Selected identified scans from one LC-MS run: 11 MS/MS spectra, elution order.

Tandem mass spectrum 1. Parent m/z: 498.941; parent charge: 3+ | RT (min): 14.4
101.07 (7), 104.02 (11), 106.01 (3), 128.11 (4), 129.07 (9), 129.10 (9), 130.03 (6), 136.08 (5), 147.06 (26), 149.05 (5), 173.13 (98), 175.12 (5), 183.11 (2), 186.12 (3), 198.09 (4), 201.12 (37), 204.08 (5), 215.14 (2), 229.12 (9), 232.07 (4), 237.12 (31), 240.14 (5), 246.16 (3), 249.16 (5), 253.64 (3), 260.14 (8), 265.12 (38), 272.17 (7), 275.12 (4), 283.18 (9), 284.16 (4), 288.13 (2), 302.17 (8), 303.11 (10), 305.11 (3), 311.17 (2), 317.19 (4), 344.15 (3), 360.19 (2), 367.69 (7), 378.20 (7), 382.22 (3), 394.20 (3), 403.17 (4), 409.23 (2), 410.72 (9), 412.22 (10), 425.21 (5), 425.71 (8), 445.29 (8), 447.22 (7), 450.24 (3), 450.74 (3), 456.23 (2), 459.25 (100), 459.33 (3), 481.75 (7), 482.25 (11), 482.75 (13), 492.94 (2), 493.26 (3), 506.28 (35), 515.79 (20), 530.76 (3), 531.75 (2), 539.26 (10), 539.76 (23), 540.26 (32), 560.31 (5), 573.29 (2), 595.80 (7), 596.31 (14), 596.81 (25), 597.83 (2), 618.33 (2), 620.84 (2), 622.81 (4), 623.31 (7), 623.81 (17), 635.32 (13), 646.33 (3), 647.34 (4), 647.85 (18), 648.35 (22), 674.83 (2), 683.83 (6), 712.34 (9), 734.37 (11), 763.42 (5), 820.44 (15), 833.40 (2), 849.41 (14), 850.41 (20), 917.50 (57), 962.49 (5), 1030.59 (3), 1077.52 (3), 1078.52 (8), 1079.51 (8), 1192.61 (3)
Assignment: SITYLPGKEPHPR - 99%
Modified residues: none | Species: Akkermansia muciniphila | Neutral mass: 1493.801 Da
Fragment assignments: immonium Y 136.08 | a2 173.13 | y1 175.12 | b2-H2O 183.11 | internal-GK 186.12 | b2 201.12 | internal-IT 215.14 | internal-TY-CO 237.12 | y4++ 253.64 | internal-TY 265.12 | y2 272.17 | internal-PGK 283.18 | b3-H2O 284.16 | b3 302.17 | internal-ITY-H2O 360.19 | internal-ITY 378.20 | y6++ 382.22 | y3 409.23 | y7++ 410.72 | internal-PGKE 412.22 | b4-H2O 447.22 | y8-H2O++ 450.24 | y8-NH3++ 450.74 | y8++ 459.25 | prec-H2O+++ 492.94 | prec-NH3+++ 493.26 | y4 506.28 | y9++ 515.79 | b5-H2O 560.31 | y5 635.32 | internal-PGKEPH 646.33 | y11++ 647.85 | y11++ iso1 648.35 | y6 763.42 | y7 820.44 | y8 917.50 | y9 1030.59

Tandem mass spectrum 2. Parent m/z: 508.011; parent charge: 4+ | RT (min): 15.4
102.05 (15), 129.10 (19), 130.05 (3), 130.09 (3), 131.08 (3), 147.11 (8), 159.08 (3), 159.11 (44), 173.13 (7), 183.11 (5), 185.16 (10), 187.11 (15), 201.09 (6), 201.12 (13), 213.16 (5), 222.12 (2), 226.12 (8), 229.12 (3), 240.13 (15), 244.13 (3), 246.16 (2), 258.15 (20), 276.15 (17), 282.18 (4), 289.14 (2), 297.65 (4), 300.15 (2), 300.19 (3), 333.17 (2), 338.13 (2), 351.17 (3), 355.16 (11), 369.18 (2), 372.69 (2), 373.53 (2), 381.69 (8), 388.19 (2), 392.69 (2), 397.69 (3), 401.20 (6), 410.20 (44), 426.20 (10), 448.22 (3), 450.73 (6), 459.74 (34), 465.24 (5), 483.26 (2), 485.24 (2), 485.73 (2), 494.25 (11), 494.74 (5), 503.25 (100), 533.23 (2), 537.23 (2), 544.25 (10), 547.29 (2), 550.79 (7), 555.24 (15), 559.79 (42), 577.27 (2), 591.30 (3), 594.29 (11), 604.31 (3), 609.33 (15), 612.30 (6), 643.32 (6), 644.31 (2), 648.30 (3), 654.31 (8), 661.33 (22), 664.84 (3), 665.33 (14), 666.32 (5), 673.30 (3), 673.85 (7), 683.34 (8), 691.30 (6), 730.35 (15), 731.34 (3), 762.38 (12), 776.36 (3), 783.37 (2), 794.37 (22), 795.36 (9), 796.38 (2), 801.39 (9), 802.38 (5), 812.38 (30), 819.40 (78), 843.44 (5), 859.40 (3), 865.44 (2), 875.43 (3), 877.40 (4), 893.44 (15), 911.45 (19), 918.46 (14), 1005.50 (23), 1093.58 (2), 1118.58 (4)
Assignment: EKPQEAEVISVGTGGRDEK - 99%
Modified residues: none | Species: Akkermansia muciniphila | Neutral mass: 2028.015 Da
Fragment assignments: a1 102.05 | y1-H2O 129.10 | y1-NH3 130.09 | internal-GT-CO 131.08 | y1 147.11 | internal-GT 159.08 | internal-SV-CO 159.11 | internal-IS-CO 173.13 | internal-IS-H2O 183.11 | internal-VI-CO 185.16 | internal-SV 187.11 | internal-EA 201.09 | internal-IS 201.12 | internal-VI 213.16 | internal-PQ 226.12 | internal-EV 229.12 | b2-H2O 240.13 | internal-SVG 244.13 | b2 258.15 | y2 276.15 | internal-VIS-H2O 282.18 | b5-H2O++ 297.65 | internal-AEV 300.15 | internal-VIS 300.19 | b6-H2O++ 333.17 | internal-PQE 355.16 | y7-H2O++ 372.69 | y11+++ 373.53 | y7++ 381.69 | b7-H2O++ 397.69 | y8-H2O++ 401.20 | y8++ 410.20 | internal-PQEA 426.20 | y9-H2O++ 450.73 | y9++ 459.74 | b4-H2O 465.24 | b4 483.26 | y10-H2O++ 494.25 | y10-NH3++ 494.74 | y10++ 503.25 | y4 547.29 | y11-H2O++ 550.79 | internal-PQEAE 555.24 | y11++ 559.79 | y17+++ 591.30 | b5-H2O 594.29 | y5 604.31 | y12++ 609.33 | b5 612.30 | y6-H2O 643.32 | internal-PQEAEV 654.31 | y6 661.33 | y13-H2O++ 664.84 | b6-H2O 665.33 | y13++ 673.85 | b6 683.34 | y7 762.38 | b7-H2O 794.37 | b7-NH3 795.36 | y8-H2O 801.39 | y8-NH3 802.38 | b7 812.38 | y8 819.40 | b8-H2O 893.44 | b8 911.45 | y9 918.46 | y10 1005.50 | y11 1118.58

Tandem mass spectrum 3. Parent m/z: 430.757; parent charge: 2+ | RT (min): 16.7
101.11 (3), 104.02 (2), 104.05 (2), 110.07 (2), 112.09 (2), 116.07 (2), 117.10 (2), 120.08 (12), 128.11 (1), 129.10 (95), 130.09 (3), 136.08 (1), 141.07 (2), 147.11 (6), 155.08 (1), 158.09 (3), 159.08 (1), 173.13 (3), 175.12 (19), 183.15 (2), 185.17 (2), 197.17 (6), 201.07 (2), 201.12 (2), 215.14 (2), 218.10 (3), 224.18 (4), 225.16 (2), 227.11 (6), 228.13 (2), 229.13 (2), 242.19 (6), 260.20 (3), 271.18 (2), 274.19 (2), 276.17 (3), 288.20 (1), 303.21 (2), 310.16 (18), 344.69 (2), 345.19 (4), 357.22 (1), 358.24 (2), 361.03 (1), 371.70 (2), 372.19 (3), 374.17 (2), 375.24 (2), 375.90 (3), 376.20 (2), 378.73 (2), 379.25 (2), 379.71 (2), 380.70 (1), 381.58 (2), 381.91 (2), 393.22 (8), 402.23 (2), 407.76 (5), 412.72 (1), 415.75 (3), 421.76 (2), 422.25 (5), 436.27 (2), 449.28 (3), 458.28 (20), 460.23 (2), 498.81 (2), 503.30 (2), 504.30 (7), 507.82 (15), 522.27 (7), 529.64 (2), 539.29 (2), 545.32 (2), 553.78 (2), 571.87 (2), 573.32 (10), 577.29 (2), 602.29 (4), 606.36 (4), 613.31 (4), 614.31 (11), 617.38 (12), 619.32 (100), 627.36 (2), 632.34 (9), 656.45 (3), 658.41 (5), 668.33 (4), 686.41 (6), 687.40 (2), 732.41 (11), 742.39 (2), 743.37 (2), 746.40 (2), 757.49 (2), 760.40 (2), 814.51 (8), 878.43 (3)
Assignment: KLPEFAR - 90%
Modified residues: none | Species: Akkermansia muciniphila | Neutral mass: 859.499 Da
Fragment assignments: a1 101.11 | immonium R-NH3 112.09 | immonium F 120.08 | y1-NH3 158.09 | y1 175.12 | b2-H2O 224.18 | b2-NH3 225.16 | y2-NH3 229.13 | b2 242.19 | y5++ 310.16 | internal-PEF 374.17 | y3-NH3 376.20 | y3 393.22 | y4 522.27 | y5-NH3 602.29 | y5 619.32 | y6 732.41
Likely co-fragmented peptide: SRICIIR [z=2] - y2 288.20 | b3 357.22 | b4 460.23 | y4 504.30 | b5 573.32 | y5 617.38 | b6 686.41

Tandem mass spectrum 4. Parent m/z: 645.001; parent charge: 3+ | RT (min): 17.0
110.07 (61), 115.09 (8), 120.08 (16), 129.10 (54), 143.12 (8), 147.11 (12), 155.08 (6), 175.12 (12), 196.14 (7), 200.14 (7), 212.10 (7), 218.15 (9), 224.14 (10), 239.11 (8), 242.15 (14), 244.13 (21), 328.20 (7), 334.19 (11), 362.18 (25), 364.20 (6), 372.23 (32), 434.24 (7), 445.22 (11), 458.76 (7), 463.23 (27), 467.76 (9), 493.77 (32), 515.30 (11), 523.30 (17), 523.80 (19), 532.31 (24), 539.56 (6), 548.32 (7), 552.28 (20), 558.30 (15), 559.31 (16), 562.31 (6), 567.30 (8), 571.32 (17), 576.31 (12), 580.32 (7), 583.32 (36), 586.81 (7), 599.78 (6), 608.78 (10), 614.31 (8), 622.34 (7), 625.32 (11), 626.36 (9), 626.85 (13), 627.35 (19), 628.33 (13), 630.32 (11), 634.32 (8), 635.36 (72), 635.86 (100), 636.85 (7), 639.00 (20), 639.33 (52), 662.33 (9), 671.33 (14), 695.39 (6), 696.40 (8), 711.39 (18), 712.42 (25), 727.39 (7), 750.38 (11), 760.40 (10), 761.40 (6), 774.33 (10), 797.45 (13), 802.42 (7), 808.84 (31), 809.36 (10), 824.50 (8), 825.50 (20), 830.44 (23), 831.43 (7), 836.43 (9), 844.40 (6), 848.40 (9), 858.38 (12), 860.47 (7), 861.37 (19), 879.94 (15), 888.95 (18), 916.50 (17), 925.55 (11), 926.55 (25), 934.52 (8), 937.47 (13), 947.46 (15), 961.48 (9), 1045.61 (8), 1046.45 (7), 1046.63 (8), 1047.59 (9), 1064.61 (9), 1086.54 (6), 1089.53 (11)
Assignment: RGAEFTVADRPVAETASR - 99%
Modified residues: none | Species: Akkermansia muciniphila | Neutral mass: 1931.981 Da
Fragment assignments: immonium F 120.08 | y1 175.12 | y4 434.24 | y9++ 493.77 | b10++ 552.28 | y11++ 586.81 | y6 634.32 | prec-H2O+++ 639.00 | prec-NH3+++ 639.33 | b6 662.33 | b14++ 750.38 | y14++ 760.40 | b7 761.40 | y8 830.44 | b16++ 836.43 | b17++ 879.94 | y17++ 888.95 | b9 947.46 | b10-NH3 1086.54

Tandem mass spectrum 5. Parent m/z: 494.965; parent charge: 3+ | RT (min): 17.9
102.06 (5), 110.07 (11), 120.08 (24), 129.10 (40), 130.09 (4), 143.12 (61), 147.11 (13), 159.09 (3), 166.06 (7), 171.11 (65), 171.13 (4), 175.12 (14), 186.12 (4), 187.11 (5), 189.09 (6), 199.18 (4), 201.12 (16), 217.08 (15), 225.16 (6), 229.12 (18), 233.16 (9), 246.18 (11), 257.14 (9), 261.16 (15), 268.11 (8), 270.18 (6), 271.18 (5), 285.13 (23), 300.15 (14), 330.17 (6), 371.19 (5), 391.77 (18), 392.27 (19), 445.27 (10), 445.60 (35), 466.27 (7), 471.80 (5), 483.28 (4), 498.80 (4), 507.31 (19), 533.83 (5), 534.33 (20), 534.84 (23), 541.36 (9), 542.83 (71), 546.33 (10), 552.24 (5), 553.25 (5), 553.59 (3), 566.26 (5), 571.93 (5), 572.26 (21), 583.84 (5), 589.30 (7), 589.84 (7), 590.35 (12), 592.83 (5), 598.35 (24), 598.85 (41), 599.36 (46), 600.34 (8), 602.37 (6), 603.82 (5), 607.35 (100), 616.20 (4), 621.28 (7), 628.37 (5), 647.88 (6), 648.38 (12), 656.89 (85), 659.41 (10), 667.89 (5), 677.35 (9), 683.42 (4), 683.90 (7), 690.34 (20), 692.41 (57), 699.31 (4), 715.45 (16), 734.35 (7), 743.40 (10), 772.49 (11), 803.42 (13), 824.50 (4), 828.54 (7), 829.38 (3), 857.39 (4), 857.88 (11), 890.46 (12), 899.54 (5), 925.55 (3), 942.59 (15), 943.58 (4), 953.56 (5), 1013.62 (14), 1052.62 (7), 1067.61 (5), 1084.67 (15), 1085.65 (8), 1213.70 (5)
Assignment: VAVEAANILRGKNK - 99%
Modified residues: none | Species: Akkermansia muciniphila | Neutral mass: 1481.873 Da
Fragment assignments: immonium E 102.06 | y1-H2O 129.10 | y1-NH3 130.09 | a2 143.12 | y1 147.11 | b2 171.11 | internal-GK 186.12 | internal-VE-CO 201.12 | internal-VE 229.12 | y2 261.16 | b3 270.18 | internal-AVE 300.15 | internal-AVEA 371.19 | y8++ 471.80 | y9-NH3++ 498.80 | y9++ 507.31 | y10++ 542.83 | y11-H2O++ 598.35 | y5 602.37 | y11++ 607.35 | y12-H2O++ 647.88 | y12-NH3++ 648.38 | y12++ 656.89 | y13-NH3++ 683.90 | y13++ 692.41 | y6 715.45 | y7 828.54 | y8-NH3 925.55 | y8 942.59 | y9 1013.62 | y10 1084.67 | y11 1213.70

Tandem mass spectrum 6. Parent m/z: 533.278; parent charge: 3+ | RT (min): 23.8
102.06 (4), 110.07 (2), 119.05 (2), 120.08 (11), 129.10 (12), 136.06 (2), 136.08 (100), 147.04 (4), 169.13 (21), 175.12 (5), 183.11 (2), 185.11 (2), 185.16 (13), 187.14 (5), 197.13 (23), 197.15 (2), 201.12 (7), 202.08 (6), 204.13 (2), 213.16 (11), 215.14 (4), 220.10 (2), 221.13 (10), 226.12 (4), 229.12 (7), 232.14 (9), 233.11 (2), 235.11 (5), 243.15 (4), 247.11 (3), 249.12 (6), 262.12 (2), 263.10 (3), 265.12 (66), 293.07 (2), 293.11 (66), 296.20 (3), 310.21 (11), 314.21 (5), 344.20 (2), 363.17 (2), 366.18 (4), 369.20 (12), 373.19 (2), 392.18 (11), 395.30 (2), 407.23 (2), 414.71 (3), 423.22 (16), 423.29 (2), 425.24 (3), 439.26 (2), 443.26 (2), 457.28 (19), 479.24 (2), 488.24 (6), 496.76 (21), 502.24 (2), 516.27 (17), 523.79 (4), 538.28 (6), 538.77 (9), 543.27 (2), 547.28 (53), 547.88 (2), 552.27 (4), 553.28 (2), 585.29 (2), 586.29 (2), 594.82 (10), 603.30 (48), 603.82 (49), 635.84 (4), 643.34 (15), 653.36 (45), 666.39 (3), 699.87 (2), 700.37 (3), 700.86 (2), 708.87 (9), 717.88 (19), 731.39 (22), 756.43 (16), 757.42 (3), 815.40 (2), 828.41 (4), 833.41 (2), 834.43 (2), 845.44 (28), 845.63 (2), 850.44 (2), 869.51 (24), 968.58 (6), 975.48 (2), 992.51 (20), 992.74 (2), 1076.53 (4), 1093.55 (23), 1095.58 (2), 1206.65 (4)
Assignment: YEVLTFNKSFHGR - 99%
Modified residues: none | Species: Akkermansia muciniphila | Neutral mass: 1596.812 Da
Fragment assignments: immonium E 102.06 | immonium H 110.07 | immonium F 120.08 | immonium Y 136.08 | y1 175.12 | y3++ 185.11 | internal-VL-CO 185.16 | internal-LT-CO 187.14 | internal-LT-H2O 197.13 | internal-EV-CO 201.12 | internal-VL 213.16 | internal-LT 215.14 | internal-TF-CO 221.13 | internal-EV 229.12 | y2 232.14 | internal-SF 235.11 | internal-NK 243.15 | internal-TF 249.12 | internal-FN 262.12 | a2 265.12 | b2 293.11 | internal-VLT-H2O 296.20 | internal-VLT 314.21 | internal-TFN 363.17 | y3 369.20 | b3 392.18 | y7-NH3++ 414.71 | y7++ 423.22 | y8-NH3++ 488.24 | y8++ 496.76 | y4 516.27 | y9-H2O++ 538.28 | y9-NH3++ 538.77 | y9++ 547.28 | y5-H2O 585.29 | y10-H2O++ 594.82 | y5 603.30 | y10++ 603.82 | y11++ 653.36 | y12-H2O++ 708.87 | y12++ 717.88 | y6 731.39 | y7-NH3 828.41 | y7 845.44 | y8-NH3 975.48 | y8 992.51 | y9-NH3 1076.53 | y9 1093.55

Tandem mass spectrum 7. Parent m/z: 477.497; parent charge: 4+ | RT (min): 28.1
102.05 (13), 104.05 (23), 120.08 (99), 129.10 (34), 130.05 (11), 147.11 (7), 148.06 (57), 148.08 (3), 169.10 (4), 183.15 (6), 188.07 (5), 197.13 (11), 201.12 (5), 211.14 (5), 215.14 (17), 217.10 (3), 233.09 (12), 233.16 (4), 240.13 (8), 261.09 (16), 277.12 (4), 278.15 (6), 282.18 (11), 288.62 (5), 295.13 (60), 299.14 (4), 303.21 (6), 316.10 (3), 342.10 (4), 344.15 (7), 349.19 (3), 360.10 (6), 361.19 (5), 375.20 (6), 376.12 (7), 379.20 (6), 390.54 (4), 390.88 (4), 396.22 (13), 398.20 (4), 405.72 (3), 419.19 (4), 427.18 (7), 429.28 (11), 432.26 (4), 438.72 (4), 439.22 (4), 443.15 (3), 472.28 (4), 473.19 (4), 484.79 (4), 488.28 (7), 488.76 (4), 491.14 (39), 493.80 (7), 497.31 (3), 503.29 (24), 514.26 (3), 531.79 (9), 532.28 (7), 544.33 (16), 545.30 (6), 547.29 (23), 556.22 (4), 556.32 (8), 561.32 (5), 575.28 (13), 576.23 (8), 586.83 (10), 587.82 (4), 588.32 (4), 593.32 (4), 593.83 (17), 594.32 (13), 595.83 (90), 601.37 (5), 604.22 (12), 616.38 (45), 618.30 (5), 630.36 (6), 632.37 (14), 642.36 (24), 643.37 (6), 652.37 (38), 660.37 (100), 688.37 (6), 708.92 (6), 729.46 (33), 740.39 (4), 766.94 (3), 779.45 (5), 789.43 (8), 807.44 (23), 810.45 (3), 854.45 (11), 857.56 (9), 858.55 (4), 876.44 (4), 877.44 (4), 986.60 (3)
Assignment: MEDDIICTEKIIAERK - 99%
Modified residues: none | Species: Akkermansia muciniphila | Neutral mass: 1905.959 Da
Fragment assignments: immonium E 102.05 | immonium M 104.05 | y1-H2O 129.10 | y1 147.11 | a2 233.09 | b2 261.09 | y2 303.21 | internal-EDD-H2O 342.10 | internal-DDI 344.15 | internal-EDD 360.10 | b3 376.12 | y7++ 429.28 | y3 432.26 | internal-TEKI 472.28 | y8-H2O++ 484.79 | b4 491.14 | y8++ 493.80 | y4 503.29 | y9++ 544.33 | a5 576.23 | y10-H2O++ 586.83 | y10++ 595.83 | b5 604.22 | y5 616.38 | y11-H2O++ 643.37 | y11++ 652.37 | y12++ 708.92 | y6 729.46 | y7 857.56 | y8 986.60
Likely co-fragmented peptide: KSYPALFE [z=2] - y1 148.06 | y2 295.13 | b3 379.20 | b5 547.29 | b6 660.37 | b7 807.44

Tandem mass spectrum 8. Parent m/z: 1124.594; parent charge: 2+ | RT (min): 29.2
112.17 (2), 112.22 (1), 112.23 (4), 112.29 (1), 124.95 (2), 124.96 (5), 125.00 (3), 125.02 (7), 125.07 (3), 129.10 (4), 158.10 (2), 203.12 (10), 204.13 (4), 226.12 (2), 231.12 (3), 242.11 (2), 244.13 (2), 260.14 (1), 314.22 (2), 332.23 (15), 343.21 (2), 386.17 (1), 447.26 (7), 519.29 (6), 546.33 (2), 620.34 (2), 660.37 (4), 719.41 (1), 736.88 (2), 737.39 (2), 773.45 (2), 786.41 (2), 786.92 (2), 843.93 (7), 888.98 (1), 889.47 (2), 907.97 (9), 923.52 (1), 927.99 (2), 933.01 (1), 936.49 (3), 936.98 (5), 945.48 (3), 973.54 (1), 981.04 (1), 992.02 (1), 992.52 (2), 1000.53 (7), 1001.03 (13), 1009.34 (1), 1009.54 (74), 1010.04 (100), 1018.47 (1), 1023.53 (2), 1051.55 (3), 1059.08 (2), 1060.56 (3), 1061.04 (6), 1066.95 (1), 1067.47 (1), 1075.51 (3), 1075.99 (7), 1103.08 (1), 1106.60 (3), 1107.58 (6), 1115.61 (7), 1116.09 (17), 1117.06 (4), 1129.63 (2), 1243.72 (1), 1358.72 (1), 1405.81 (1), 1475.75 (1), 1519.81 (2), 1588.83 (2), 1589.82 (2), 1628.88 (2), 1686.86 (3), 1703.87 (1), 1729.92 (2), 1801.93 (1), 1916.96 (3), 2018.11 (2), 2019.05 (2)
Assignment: MVPGSGSINYLRAEINVDKGK - 99%
Modified residues: none | Species: Akkermansia muciniphila | Neutral mass: 2247.173 Da
Fragment assignments: y1-H2O 129.10 | a2 203.12 | y2 204.13 | b2 231.12 | internal-PGS 242.11 | internal-DK 244.13 | y3-H2O 314.22 | y3 332.23 | internal-PGSGS 386.17 | y4 447.26 | y5 546.33 | y6 660.37 | y7 773.45 | b15-NH3++ 786.41 | b15-NH3++ iso1 786.92 | y16++ 888.98 | y9 973.54 | y19-H2O++ 1000.53 | y19-NH3++ 1001.03 | y19++ 1009.54 | y19++ iso1 1010.04 | b20++ 1051.55 | y20++ 1059.08 | prec-H2O++ 1115.61 | prec-NH3++ 1116.09 | y10 1129.63 | y12 1405.81 | b14 1475.75 | y13 1519.81 | b15 1588.83 | b17 1801.93 | b18 1916.96 | y19 2018.11

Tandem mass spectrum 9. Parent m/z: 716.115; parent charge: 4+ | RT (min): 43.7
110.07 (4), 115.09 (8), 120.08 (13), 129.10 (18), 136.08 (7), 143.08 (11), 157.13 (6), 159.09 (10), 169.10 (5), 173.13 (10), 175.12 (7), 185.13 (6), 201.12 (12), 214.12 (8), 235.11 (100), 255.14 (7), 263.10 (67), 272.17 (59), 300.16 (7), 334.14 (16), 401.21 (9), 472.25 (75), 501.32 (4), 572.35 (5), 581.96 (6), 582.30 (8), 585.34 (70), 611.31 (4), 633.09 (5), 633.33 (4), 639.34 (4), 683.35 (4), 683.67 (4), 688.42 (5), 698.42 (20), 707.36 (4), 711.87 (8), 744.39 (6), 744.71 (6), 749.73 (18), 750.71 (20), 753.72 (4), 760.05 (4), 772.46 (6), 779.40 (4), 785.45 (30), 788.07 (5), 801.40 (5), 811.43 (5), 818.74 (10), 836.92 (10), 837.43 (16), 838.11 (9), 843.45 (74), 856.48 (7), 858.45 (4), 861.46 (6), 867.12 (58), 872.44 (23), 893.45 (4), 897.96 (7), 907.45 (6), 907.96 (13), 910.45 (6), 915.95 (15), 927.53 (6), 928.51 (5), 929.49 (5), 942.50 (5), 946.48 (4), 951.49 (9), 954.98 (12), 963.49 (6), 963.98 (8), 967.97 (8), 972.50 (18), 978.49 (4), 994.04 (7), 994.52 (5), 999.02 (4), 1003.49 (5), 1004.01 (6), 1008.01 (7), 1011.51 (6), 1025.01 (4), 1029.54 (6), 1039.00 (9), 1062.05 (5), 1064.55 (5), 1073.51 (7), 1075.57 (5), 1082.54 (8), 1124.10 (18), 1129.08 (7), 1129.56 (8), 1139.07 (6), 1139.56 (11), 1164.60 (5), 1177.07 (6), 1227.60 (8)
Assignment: DFAPEEERDSVRLFKDAASLLAEPR - 99%
Modified residues: none | Species: Akkermansia muciniphila | Neutral mass: 2860.431 Da
Fragment assignments: internal-AA-CO 115.09 | immonium F 120.08 | internal-AA 143.08 | internal-LA-CO 157.13 | internal-AP 169.10 | internal-SL-CO 173.13 | y1 175.12 | internal-LA 185.13 | internal-SL 201.12 | a2 235.11 | y2-NH3 255.14 | b2 263.10 | y2 272.17 | b3 334.14 | y3 401.21 | y4 472.25 | y5 585.34 | y6 698.42 | prec-NH3++++ 711.87 | y7 785.45 | y22+++ 843.45 | y8 856.48 | y23+++ 867.12 | b15++ 910.45 | y9 927.53 | b16++ 967.97 | b17++ 1003.49 | b18++ 1039.00 | b19-H2O++ 1073.51

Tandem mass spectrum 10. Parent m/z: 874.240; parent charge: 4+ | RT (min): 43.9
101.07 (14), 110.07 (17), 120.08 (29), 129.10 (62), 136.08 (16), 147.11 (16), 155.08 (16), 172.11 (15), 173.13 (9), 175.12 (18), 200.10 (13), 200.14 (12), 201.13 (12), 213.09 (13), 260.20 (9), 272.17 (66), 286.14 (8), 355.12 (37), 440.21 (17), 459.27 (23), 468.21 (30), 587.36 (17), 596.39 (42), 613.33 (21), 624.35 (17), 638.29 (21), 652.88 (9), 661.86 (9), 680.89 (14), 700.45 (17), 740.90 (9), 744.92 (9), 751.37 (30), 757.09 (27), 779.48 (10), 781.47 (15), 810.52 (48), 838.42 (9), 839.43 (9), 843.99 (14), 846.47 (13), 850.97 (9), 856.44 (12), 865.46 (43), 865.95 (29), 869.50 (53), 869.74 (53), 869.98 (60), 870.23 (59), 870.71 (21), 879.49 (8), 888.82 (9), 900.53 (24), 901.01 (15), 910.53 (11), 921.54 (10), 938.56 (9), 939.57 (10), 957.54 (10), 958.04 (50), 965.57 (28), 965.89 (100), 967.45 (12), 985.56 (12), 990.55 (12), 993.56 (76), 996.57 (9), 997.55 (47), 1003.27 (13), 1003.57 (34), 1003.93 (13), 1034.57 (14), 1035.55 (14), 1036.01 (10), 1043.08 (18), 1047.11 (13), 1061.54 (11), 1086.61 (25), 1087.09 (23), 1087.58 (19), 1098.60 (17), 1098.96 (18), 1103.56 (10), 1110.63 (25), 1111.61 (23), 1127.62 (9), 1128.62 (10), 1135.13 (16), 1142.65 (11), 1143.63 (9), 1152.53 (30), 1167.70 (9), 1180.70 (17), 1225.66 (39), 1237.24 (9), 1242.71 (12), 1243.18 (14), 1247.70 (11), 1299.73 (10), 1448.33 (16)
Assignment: ISLGVRQLEDNPWADIESRFPIGTVIKGQVR - 90%
Modified residues: none | Species: Akkermansia muciniphila | Neutral mass: 3492.931 Da
Fragment assignments: immonium Q 101.07 | immonium F 120.08 | a2 173.13 | y1 175.12 | b2 201.13 | y4 459.27 | y5 587.36 | b11++ 613.33 | b12++ 661.86 | y6 700.45 | y20+++ 757.09 | y14++ 779.48 | b15-NH3++ 839.43 | y15++ 843.99 | b23+++ 865.46 | prec-NH3++++ 869.98 | prec-NH3++++ iso1 870.23 | y16++ 900.53 | y9-H2O 939.57 | y17++ 958.04 | y18++ 993.56 | b9 996.57 | y19++ 1086.61 | y29+++ 1098.60 | b10 1111.61 | y30+++ 1127.62 | y20++ 1135.13 | b11 1225.66

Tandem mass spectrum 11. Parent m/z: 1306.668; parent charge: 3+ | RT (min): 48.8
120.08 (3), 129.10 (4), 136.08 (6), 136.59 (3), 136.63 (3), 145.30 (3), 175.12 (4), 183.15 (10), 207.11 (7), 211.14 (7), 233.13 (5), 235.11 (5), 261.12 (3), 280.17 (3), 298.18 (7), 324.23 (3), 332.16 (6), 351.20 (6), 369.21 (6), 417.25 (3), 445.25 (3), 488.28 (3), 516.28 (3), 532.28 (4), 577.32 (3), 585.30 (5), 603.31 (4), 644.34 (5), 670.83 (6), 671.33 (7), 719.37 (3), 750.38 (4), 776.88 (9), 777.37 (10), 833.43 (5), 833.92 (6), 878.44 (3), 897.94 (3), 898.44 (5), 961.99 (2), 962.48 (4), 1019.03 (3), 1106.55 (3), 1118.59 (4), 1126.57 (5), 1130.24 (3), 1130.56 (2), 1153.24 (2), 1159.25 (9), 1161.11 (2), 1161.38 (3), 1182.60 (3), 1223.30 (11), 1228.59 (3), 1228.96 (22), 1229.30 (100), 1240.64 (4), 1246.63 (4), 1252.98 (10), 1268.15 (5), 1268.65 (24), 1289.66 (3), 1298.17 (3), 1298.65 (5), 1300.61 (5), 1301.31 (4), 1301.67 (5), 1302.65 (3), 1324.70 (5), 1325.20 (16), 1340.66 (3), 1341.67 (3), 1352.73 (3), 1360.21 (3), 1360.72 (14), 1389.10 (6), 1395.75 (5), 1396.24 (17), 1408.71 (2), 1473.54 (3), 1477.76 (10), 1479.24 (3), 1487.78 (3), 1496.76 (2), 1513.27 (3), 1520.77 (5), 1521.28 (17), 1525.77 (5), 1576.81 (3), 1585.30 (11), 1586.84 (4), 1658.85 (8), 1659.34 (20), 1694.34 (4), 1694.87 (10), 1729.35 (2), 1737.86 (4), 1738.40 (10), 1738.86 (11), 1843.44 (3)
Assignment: YAPLSAFQSYAALGNLTNLKELPDYVSREEASPFR - 99%
Modified residues: none | Species: Akkermansia muciniphila | Neutral mass: 3916.982 Da
Fragment assignments: immonium F 120.08 | immonium Y 136.08 | y1 175.12 | a2 207.11 | b2 235.11 | b3 332.16 | a4 417.25 | b4 445.25 | b5 532.28 | y5 577.32 | b6-H2O 585.30 | b6 603.31 | y11++ 670.83 | y11++ iso1 671.33 | b7 750.38 | y13++ 776.88 | y13++ iso1 777.37 | y14++ 833.43 | b8 878.44 | y15++ 897.94 | y15++ iso1 898.44 | y16++ 961.99 | y16++ iso1 962.48 | b21-NH3++ 1118.59 | y20++ 1182.60 | y22++ 1268.15 | b24++ 1289.66 | y23++ 1324.70 | y11 1340.66 | y11 iso1 1341.67 | y24++ 1360.21 | y25++ 1395.75 | y25++ iso1 1396.24 | y27++ 1520.77 | y27++ iso1 1521.28

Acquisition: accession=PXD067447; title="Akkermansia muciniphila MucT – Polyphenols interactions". Derived from Akkermansia muciniphila ATCC BAA-835. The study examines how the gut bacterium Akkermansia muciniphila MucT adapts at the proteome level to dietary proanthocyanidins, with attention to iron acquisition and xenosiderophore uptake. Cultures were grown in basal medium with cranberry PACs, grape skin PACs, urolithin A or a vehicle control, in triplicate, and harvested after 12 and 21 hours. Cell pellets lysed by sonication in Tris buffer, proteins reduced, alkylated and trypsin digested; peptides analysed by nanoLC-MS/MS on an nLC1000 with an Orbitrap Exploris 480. Conditions of this sample: strain: MucT (ATCC BAA-835); material: cells; medium: basal medium; treatment: vehicle control; time: 12 h. The peptides result from digestion with trypsin. These are HCD spectra acquired on Orbitrap Exploris 480.